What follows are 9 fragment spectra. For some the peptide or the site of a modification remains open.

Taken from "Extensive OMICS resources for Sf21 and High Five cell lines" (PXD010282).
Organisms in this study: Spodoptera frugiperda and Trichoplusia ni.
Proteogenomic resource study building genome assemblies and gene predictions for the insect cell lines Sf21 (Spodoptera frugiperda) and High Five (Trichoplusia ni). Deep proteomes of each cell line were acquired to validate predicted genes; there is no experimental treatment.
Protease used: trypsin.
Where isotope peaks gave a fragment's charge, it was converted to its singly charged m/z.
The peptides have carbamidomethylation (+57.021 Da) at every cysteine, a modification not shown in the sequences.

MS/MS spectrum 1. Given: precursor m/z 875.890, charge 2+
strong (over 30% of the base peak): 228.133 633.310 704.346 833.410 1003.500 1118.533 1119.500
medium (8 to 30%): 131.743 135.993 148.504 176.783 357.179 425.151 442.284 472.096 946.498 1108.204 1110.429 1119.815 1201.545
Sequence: LNEEM[Oxidation]NGLEAGQWSR isolated at M+1, probability 0.75
Peak assignments:
228.133,b2
357.179,b3
633.310,y5
704.346,y6
1003.500,y9

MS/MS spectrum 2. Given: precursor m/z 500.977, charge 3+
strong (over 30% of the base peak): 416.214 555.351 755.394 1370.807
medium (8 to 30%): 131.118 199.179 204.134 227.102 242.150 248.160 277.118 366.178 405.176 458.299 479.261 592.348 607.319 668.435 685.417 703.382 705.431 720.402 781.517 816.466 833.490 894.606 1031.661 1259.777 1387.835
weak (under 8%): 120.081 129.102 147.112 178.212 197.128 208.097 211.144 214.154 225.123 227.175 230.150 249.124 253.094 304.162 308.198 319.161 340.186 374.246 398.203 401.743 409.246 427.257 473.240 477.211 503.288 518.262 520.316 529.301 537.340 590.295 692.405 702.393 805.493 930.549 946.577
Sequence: LQLDHLILPPITK, probability 0.99
Formula: C71H121N17O18
Organism: Trichoplusia ni
Peak assignments:
129.102,y1-H2O
147.112,y1
199.179,int. LI-CO
211.144,int. LP
214.154,a2
225.123,b2-NH3
227.175,int. LI
230.150,y2-H2O
242.150,b2
248.160,y2
253.094,int. DH
304.162,b5++
308.198,int. LPP
366.178,int. LDH
409.246,int. PPIT
458.299,y4
479.261,int. LDHL
537.340,y5-H2O
555.351,y5
590.295,b5-NH3
607.319,b5
668.435,y6
685.417,y12-H2O++
692.405,a6
702.393,b6-H2O
703.382,b6-NH3
720.402,b6
781.517,y7
805.493,a7
816.466,b7-NH3
833.490,b7
894.606,y8
946.577,b8
1031.661,y9
1259.777,y11
1370.807,y12-NH3
1387.835,y12

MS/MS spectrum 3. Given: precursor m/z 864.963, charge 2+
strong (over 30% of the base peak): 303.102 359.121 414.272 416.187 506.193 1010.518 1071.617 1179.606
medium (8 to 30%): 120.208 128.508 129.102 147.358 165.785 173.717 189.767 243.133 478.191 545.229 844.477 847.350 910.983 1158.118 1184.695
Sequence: [Acetyl]-MEIEILNASGSKPLGK, probability 0.90
Formula: C75H129N19O25S
Peak assignments:
129.102,y1-H2O
243.133,int. EI
303.102,b2
414.272,y4
416.187,b3
545.229,b4
844.477,y9
1071.617,y11
1184.695,y12

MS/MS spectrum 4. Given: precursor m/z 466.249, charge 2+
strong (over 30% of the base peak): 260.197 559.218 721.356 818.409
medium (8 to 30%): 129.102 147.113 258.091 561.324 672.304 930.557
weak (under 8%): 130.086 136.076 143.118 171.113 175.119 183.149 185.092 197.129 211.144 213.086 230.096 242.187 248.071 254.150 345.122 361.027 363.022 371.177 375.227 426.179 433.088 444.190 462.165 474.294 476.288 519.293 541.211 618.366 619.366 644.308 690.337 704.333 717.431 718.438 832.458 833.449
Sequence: IPCSVDLK, probability 0.99
Formula: C40H70N10O13S
Organism: Trichoplusia ni
Peak assignments:
129.102,y1-H2O
130.086,y1-NH3
147.113,y1
183.149,a2
211.144,b2
230.096,int. PC-CO
242.187,y2-H2O
248.071,int. CS
258.091,int. PC
260.197,y2
345.122,int. PCS
371.177,b3
375.227,y3
444.190,int. PCSV
462.165,int. CSVD
474.294,y4
559.218,int. PCSVD
561.324,y5
644.308,a6
672.304,b6
704.333,y6-NH3
721.356,y6
818.409,y7

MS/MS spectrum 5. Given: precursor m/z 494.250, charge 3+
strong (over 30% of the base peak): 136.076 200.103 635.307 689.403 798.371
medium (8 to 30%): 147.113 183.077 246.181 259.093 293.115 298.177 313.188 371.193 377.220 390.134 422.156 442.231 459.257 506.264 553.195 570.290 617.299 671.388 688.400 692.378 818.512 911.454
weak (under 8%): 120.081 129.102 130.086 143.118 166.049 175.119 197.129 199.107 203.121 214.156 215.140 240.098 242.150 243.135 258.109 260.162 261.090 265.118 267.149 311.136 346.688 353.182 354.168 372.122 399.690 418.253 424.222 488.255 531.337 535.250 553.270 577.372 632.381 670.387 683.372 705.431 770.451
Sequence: AQIEQIYEEMVK, probability 0.99
Formula: C65H105N15O22S
Peak assignments:
129.102,y1-H2O
130.086,y1-NH3
136.076,immonium Y
147.113,y1
183.077,b2-NH3
200.103,b2
214.156,int. QI-CO
215.140,int. IE-CO
240.098,int. EQ-H2O
242.150,int. QI
243.135,int. IE
246.181,y2
258.109,int. EQ
259.093,int. EE
261.090,int. EM
265.118,int. YE-CO
293.115,int. YE
313.188,b3
353.182,int. QIE-H2O
371.193,int. QIE
372.122,int. EEM-H2O
377.220,y3
390.134,int. EEM
399.690,y6++
422.156,int. YEE
424.222,b4-H2O
442.231,b4
488.255,y4-H2O
506.264,y4
553.195,int. YEEM
570.290,b5
617.299,y5-H2O
635.307,y5
683.372,b6
798.371,y6
911.454,y7

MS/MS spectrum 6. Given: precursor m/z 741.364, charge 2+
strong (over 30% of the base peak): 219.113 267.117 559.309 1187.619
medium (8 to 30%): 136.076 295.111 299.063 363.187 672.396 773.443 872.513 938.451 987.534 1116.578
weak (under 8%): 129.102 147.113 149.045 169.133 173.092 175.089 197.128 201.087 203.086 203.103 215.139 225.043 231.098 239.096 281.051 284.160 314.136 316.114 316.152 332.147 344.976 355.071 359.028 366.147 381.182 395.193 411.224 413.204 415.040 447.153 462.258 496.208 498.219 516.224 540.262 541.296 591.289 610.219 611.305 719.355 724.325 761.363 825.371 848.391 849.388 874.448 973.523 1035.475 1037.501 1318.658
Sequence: YMAEDVTIPVSEK, probability 0.99
Formula: C65H104N14O23S
Organism: Trichoplusia ni
Peak assignments:
129.102,y1-H2O
136.076,immonium Y
147.113,y1
169.133,int. PV-CO
173.092,int. AE-CO
175.089,int. MA-CO
197.128,int. PV
201.087,int. AE
203.086,int. MA
215.139,int. TI
267.117,a2
284.160,int. PVS
295.111,b2
316.114,int. AED
316.152,int. DVT
363.187,y3
366.147,b3
413.204,int. PVSE
447.153,int. MAED
462.258,y4
541.296,y5-H2O
559.309,y5
610.219,b5
672.396,y6
773.443,y7
872.513,y8
987.534,y9
1116.578,y10
1187.619,y11
1318.658,y12

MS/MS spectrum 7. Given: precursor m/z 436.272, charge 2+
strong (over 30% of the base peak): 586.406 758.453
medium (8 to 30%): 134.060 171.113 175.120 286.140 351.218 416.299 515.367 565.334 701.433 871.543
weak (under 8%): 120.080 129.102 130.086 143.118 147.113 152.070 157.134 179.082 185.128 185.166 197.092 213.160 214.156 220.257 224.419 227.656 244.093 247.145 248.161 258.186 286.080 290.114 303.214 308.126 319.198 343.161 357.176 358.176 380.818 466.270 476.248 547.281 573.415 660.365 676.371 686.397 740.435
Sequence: LGDAVLKR, probability 0.99
Formula: C38H70N12O11
Organism: Trichoplusia ni
Peak assignments:
143.118,a2
171.113,b2
175.120,y1
185.166,int. VL-CO
213.160,int. VL
244.093,int. GDA
258.186,y4++
286.140,b3
303.214,y2
343.161,int. GDAV
351.218,y6++
357.176,b4
416.299,y3
515.367,y4
586.406,y5
701.433,y6
740.435,y7-H2O
758.453,y7
871.543,p

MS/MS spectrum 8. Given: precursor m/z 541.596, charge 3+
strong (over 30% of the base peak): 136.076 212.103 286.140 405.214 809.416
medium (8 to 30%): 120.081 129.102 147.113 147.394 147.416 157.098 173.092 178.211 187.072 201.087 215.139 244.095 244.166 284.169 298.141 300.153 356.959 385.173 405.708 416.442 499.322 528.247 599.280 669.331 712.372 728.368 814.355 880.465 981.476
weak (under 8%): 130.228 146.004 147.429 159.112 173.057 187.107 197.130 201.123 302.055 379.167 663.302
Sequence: VGELDGAGDPLADEHK, probability 0.99
Formula: C68H107N19O27
Organism: Trichoplusia ni
Peak assignments:
129.102,a2
147.113,y1
157.098,b2
173.057,int. DG
187.072,int. GE
244.095,int. DGA
284.169,y2
286.140,b3
300.153,int. GEL
405.214,y7++
528.247,y4
599.280,y5
669.331,y13++
712.372,y6
809.416,y7
814.355,b9
981.476,y9

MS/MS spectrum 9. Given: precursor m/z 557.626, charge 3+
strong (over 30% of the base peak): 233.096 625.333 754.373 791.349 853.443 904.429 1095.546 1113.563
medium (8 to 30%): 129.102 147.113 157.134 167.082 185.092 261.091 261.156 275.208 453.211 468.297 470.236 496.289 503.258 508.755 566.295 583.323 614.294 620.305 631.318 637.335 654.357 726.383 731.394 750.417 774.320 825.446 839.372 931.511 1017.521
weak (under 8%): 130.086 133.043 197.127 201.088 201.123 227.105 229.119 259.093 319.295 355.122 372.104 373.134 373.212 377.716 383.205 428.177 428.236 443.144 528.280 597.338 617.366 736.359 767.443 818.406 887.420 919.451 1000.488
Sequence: QLNNLALLCQNQNK, probability 0.99
Formula: C69H119N23O23S
Peak assignments:
129.102,y1-H2O
130.086,y1-NH3
133.043,immonium C(cam)
147.113,y1
261.156,y2
453.211,b4-NH3
470.236,b4
503.258,y4
566.295,b5-NH3
583.323,b5
614.294,y5-NH3
631.318,y5
637.335,b6-NH3
654.357,b6
750.417,b7-NH3
767.443,b7
774.320,y6-NH3
791.349,y6
904.429,y7
1000.488,y8-NH3
1017.521,y8